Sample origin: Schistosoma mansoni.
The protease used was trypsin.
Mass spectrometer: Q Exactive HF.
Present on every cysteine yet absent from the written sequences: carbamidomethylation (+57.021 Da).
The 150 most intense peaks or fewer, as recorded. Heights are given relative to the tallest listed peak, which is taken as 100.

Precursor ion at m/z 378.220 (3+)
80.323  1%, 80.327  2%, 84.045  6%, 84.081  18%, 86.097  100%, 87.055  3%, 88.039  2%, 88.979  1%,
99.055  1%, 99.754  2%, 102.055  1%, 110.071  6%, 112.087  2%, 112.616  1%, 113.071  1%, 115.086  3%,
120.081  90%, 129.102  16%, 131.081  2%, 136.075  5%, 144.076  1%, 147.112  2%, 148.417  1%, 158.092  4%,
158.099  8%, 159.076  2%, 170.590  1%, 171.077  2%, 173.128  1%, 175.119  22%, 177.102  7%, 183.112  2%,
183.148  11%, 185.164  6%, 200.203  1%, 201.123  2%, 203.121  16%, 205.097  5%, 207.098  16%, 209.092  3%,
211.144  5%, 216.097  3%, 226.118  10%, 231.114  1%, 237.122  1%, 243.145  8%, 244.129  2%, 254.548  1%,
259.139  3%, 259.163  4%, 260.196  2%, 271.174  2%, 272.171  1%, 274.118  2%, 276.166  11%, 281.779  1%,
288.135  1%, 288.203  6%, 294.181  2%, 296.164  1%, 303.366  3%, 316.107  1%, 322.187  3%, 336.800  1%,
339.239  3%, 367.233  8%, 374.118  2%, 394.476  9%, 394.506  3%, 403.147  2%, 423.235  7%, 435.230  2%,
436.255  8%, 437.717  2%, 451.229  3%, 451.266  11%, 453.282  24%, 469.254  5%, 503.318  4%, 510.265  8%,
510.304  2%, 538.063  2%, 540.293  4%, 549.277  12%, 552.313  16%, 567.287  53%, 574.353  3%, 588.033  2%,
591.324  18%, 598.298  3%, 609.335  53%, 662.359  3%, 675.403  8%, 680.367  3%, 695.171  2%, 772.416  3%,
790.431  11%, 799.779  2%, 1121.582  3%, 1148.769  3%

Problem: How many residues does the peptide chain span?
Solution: Residues: 10.

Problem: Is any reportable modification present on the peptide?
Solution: No, none to report.

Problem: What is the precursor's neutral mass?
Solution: 1131.638 Da, the result of (m/z minus 1.00728) times 3.

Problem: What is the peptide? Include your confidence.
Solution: NKPIIGSFTR [0.99]

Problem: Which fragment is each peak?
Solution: 175.119 (y1) | 276.166 (y2) | 423.235 (y3) | 510.265 (y4) | 567.287 (y5) | 680.367 (y6) | 243.145 (b2) | 453.282 (b4) | 158.092 (y1-NH3) | 259.139 (y2-NH3) | 549.277 (y5-H2O) | 662.359 (y6-H2O) | 226.118 (b2-NH3) | 113.071 (b2-H2O++) | 322.187 (b3-H2O) | 436.255 (b4-NH3) | 87.055 (a1) | 183.148 (int(PI-CO)) | 211.144 (int(PI)) | 339.239 (int(KPI)) | 84.081 (Imm-K-NH3) | 86.097 (Imm-L/I) | 112.087 (Imm-R-NH3) | 120.081 (Imm-F)
Probable second peptide in the scan: MVLDTADKLK, charge 3, m/z 378.55; its peaks: 147.112 (y1) | 231.114 (b2) | 260.196 (y2) | 503.318 (y4) | 574.353 (y5) | 675.403 (y6) | 790.431 (y7)